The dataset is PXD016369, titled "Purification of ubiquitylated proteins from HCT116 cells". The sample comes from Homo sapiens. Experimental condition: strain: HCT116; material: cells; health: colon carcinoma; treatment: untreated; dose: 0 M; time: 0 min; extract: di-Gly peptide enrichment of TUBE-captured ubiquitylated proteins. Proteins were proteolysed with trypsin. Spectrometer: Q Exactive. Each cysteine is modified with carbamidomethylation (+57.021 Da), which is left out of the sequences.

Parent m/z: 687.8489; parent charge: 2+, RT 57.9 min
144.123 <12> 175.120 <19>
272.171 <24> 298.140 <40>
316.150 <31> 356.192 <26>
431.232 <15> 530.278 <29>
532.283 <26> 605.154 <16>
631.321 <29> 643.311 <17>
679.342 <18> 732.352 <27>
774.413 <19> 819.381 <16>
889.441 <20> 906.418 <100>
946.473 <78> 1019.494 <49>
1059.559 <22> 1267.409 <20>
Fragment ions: y1 = 175.120 | y5 = 532.283 | y6 = 774.413 | y7 = 889.441 | y8 = 946.473 | y9 = 1059.559 | y9++ = 530.278 | b3 = 316.150 | b3-H2O = 298.140 | parent-NH3++ = 679.342
Top hit: DSLLGDK(glut)GQTAR [0.90]
PTMs: glutarylation on K7
Molecular formula: C56H95N17O23
Calculated mass: 1373.6787 Da
Precursor error: +3.3 ppm
Intensity explained: 46%
Observed mass: 1373.683 Da